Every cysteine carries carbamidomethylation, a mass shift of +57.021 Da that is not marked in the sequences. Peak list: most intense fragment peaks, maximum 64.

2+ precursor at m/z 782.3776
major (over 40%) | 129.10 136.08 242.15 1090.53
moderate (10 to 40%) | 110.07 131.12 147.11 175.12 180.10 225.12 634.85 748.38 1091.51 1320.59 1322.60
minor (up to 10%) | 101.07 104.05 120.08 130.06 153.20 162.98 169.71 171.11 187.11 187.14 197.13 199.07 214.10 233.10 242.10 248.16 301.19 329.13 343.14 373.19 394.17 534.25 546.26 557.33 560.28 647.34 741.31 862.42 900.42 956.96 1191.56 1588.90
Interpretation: LQMTPMNTLSDGQK
Conf.: 99%
Other contenders: none
Modifications: none
Molecular formula: C64H110N18O23S2
Calculated mass: 1562.7433 Da
Backbone bonds with an ion: 8 of 13
Source protein: ABC transporter, putative (Tb10.61.0840, Q387W0)
Position in protein: 491-504
Protein's organism: Trypanosoma brucei
Neutral mass: 1562.741 Da
Identified fragments:
y1	147.11
y5	534.25
y6	647.34
y7	748.38
y8	862.42
y10	1090.53
y11	1191.56
y12	1322.60
b2	242.15
b3	373.19
y1-H2O	129.10
b2-NH3	225.12
int MT	233.10
int PMN	343.14
imm(Q)	101.07
imm(M)	104.05

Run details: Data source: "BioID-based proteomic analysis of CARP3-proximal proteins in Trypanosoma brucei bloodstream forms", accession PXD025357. This one is from Trypanosoma brucei. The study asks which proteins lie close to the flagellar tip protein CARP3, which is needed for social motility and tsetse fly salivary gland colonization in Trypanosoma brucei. BioID streptavidin enrichment; short SDS-PAGE single band, reduction, alkylation, in-gel trypsin digest; nanoLC C18 108 min gradient on Q Exactive, positive mode, top-12 data-dependent HCD. Experimental condition: material: cells; time: bloodstream form. enzyme=trypsin. Instrument of acquisition: Q Exactive. The peak lists were processed by MaxQuant, which moves fragments of known charge to their 1+ m/z.